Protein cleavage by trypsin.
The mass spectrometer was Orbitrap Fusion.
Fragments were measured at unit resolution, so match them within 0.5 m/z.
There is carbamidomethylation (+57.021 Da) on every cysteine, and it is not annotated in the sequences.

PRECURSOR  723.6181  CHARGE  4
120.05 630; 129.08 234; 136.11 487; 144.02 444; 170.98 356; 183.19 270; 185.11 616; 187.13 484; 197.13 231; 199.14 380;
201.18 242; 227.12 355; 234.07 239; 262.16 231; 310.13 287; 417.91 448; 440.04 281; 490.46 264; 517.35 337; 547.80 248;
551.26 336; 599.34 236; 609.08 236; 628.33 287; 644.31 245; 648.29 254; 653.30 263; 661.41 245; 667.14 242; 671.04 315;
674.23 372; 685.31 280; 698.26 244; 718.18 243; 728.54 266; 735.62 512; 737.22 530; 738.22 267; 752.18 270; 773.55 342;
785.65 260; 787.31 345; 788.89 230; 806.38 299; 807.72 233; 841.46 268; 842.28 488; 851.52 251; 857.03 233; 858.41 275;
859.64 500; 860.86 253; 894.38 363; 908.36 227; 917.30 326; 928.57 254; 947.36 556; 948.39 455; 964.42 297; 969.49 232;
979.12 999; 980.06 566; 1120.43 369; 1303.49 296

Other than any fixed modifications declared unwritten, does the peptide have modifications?
Negative.

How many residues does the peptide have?
26 residues long.

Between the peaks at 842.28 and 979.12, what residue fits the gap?
Here the gap is 136.84, a match for histidine (H) with its residue mass of 137.06.

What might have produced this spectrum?
ADVHQGEPLLNFTTIYLHGWATGTHI
Certainty: 0.99

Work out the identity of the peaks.
979.12  y9
120.05  imm. F
980.06  y9 13C
947.36  b9
737.22  b7
735.62  y13++
859.64  y15++
842.28  y8
136.11  imm. Y
187.13  b2
417.91  b8++
551.26  b5
806.38  a8
628.33  y11++
841.46  b23+++
738.22  b7 13C
785.65  y14++ or y7
661.41  b12++
599.34  y6
788.89  b21+++

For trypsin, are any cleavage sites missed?
No, none.

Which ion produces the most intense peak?
The ion observed at m/z 979.12 is y9. It represents the last 9 residues (HGWATGTHI), charge 1+.

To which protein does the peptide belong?
RH48588p (AIMP3, Q8MTU4, Drosophila melanogaster), residues 173 to 198.

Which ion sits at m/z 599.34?
m/z 599.34 is labelled y6, which refers to the last 6 residues (ATGTHI), charge 1+.